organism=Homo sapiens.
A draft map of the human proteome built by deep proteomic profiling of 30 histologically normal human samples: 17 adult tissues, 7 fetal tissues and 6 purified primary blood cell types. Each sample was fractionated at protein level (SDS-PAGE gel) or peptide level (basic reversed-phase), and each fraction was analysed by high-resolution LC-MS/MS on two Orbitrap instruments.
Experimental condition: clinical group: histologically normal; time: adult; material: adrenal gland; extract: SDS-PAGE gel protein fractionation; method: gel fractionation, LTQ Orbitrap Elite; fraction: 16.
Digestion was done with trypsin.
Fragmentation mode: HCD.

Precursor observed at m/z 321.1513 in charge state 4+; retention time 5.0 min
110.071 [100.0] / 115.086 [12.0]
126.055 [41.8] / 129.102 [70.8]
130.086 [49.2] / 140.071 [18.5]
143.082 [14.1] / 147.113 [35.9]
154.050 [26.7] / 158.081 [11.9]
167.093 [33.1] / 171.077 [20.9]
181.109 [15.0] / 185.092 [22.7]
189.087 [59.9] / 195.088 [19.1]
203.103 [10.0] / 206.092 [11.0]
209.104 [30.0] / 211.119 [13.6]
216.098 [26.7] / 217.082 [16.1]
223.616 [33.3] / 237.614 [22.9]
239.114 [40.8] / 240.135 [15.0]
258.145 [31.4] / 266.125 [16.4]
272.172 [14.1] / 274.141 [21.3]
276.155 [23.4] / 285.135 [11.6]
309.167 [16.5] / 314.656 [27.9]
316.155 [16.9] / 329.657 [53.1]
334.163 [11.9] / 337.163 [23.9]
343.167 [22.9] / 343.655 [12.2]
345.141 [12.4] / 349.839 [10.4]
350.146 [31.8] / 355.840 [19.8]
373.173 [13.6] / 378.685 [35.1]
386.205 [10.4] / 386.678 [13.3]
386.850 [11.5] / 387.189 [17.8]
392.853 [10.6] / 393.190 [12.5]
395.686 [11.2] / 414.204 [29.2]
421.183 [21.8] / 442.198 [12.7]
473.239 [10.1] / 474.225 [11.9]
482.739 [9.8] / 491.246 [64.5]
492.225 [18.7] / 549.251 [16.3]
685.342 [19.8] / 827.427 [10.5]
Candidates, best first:
1. SETHAAGHSQEK, secure
PTMs: none
Molecular formula: C51H80N18O21
Precursor error: +1.2 ppm
Intensity explained: 61%
Bond coverage: 8 of 11
Protein match: Secretogranin-1 (CHGB, P05060)
Protein positions: 217-228
Protein's organism: Homo sapiens
Neutral mass: 1280.576 Da
Order not shown by the fragments: S1-E2, T3-H4, S9-Q10
Explained peaks: H immonium = 110.071 | internal AA-28 = 115.086 | y(1)-18 = 129.102 | y(1)-17 = 130.086 | internal AA = 143.082 | y(1) = 147.113 | internal GH-28 = 167.093 | internal HA-28 = 181.109 | a(2) = 189.087 | internal GH = 195.088 | internal HA = 209.104 | internal TH-28 = 211.119 | internal SQ = 216.098 | b(2) = 217.082 | y(4)-17(2+) = 237.614 | internal TH = 239.114 | y(2)-18 = 258.145 | internal AGH = 266.125 | y(2) = 276.155 | y(5)(2+) = 314.656 | y(6)-18(2+) = 334.163 | internal HAAG = 337.163 | y(6)(2+) = 343.167 | internal SQE = 345.141 | y(10)(3+) = 355.840 | y(7)(2+) = 378.685 | y(3)-18 = 386.205 | y(3)-17 = 387.189 | y(8)(2+) = 414.204 | y(4)-18 = 473.239 | y(4) = 491.246